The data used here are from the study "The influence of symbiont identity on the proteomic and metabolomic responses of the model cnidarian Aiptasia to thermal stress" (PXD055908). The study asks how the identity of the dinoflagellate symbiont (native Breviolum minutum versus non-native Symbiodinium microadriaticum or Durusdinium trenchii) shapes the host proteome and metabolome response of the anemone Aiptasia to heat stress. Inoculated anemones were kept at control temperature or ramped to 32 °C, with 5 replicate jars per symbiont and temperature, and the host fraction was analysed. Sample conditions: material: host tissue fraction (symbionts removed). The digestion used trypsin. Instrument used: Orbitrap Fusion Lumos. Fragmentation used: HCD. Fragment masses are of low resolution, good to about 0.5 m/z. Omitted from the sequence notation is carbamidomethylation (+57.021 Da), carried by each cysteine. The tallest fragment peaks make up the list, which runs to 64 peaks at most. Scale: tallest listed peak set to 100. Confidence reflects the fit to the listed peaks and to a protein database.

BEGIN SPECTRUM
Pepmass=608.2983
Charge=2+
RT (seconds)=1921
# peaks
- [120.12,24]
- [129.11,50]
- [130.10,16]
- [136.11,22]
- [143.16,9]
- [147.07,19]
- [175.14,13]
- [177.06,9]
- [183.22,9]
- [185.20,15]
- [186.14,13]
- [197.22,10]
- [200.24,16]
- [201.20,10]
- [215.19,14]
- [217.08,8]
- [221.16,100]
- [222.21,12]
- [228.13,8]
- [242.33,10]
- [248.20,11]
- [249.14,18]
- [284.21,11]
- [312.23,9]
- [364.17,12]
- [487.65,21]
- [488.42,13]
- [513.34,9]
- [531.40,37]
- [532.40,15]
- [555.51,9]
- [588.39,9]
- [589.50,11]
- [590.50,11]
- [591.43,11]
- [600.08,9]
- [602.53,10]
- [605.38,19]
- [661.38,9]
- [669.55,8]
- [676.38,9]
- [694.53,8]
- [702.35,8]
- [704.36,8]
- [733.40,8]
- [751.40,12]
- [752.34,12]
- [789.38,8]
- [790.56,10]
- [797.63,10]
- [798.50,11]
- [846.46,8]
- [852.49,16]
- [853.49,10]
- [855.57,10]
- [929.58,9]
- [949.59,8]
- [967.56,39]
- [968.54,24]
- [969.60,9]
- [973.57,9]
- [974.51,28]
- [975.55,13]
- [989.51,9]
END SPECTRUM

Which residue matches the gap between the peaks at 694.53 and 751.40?
Measured gap 56.87 versus residue mass 57.02: a match to glycine (G).

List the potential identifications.
TFDTGYPSVTK
P(correct): 99%

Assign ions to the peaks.
221.16 [a2], 129.11 [y1-H2O], 967.56 [y9], 531.40 [y5], 120.12 [imm(F)], 136.11 [imm(Y)], 147.07 [y1], 249.14 [b2], 852.49 [y8], 532.40 [y5 iso1], 751.40 [y7], 364.17 [b3], 248.20 [y2], 853.49 [y8 iso1], 676.38 [y6-H2O], 513.34 [y5-H2O], 694.53 [y6], 733.40 [y7-H2O]

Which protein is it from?
Alpha-galactosidase (A0A913XI53), residues 171 to 181.

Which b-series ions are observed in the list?
b2 and b3.